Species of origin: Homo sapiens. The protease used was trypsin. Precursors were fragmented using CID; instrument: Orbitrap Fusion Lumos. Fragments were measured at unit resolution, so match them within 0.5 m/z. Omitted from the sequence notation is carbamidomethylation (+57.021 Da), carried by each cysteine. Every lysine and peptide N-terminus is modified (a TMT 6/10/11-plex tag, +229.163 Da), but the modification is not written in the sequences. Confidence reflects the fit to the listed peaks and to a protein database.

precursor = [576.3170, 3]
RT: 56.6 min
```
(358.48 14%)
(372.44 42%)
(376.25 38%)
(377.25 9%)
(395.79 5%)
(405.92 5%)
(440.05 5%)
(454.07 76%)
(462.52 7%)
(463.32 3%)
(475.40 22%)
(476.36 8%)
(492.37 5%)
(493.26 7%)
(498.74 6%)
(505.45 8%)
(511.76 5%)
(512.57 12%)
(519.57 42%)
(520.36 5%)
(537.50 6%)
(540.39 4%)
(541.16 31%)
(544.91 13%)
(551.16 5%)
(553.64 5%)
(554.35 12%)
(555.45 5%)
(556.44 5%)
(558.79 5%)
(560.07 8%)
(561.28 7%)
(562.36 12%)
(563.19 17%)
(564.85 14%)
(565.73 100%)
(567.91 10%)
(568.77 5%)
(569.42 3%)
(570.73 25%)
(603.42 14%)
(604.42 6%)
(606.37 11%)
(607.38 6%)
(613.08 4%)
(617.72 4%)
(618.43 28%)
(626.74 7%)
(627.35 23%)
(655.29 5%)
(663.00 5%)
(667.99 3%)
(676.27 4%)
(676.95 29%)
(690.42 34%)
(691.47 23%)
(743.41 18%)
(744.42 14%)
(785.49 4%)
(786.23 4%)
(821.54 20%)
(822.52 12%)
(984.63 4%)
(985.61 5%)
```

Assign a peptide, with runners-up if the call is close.
VNYHYMSQVK
Probability: 0.98
Not ruled out: none

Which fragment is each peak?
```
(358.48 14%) ?
(372.44 42%) b4++
(376.25 38%) y1+
(377.25 9%) y1+ M+1
(395.79 5%) ?
(405.92 5%) ?
(440.05 5%) ?
(454.07 76%) b5++
(462.52 7%) ?
(463.32 3%) ?
(475.40 22%) y2+
(476.36 8%) y2+ M+1
(492.37 5%) ?
(493.26 7%) ?
(498.74 6%) ?
(505.45 8%) ?
(511.76 5%) ?
(512.57 12%) ?
(519.57 42%) b6++
(520.36 5%) ?
(537.50 6%) ?
(540.39 4%) ?
(541.16 31%) ?
(544.91 13%) ?
(551.16 5%) ?
(553.64 5%) ?
(554.35 12%) ?
(555.45 5%) ?
(556.44 5%) ?
(558.79 5%) ?
(560.07 8%) ?
(561.28 7%) ?
(562.36 12%) ?
(563.19 17%) b7++
(564.85 14%) ?
(565.73 100%) ?
(567.91 10%) ?
(568.77 5%) ?
(569.42 3%) ?
(570.73 25%) ?
(603.42 14%) y3+
(604.42 6%) y3+ M+1
(606.37 11%) b3+
(607.38 6%) ?
(613.08 4%) ?
(617.72 4%) ?
(618.43 28%) ?
(626.74 7%) ?
(627.35 23%) ?
(655.29 5%) ?
(663.00 5%) ?
(667.99 3%) ?
(676.27 4%) ?
(676.95 29%) ?
(690.42 34%) y4+
(691.47 23%) ?
(743.41 18%) b4+
(744.42 14%) ?
(785.49 4%) ?
(786.23 4%) ?
(821.54 20%) y5+
(822.52 12%) y5+ M+1
(984.63 4%) y6+
(985.61 5%) ?
```

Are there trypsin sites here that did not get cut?
Zero.

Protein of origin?
Dual E2 ubiquitin-conjugating enzyme/E3 ubiquitin-protein ligase BIRC6 (BIRC6, Q9NR09), residues 4555 to 4564.

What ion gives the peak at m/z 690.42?
Peak at m/z 690.42, assigned y4+: the last 4 residues (SQVK), charge 1+.